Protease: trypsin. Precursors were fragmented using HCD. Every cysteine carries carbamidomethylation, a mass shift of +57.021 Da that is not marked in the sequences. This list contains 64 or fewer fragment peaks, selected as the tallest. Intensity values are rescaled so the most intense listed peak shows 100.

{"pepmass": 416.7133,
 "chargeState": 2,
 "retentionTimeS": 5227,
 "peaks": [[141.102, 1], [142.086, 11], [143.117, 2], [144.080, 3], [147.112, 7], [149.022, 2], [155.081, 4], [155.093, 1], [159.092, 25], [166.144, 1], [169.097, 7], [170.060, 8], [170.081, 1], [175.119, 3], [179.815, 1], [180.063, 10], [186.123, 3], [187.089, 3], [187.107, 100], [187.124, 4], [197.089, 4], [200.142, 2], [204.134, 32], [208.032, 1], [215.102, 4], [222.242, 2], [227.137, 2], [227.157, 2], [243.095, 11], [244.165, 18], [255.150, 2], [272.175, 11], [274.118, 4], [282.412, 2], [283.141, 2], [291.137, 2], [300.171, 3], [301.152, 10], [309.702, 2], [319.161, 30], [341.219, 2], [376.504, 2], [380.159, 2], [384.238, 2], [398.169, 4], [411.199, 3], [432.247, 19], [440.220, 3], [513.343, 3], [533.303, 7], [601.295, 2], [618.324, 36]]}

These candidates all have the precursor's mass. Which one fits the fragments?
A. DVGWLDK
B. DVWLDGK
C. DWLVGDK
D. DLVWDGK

Option: B; peptide: DVWLDGK. Number of matched b and y ions: 3 for A, 6 for B, 2 for C and 3 for D.

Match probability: 0.99
What each peak is: y1 at 147.112; imm W at 159.092; y2-H2O at 186.123; a2 at 187.107; b2-H2O at 197.089; y2 at 204.134; b2 at 215.102; internal WL-CO at 272.175; internal WL at 300.171; y3-H2O at 301.152; y3 at 319.161; y4 at 432.247; y5-NH3 at 601.295; y5 at 618.324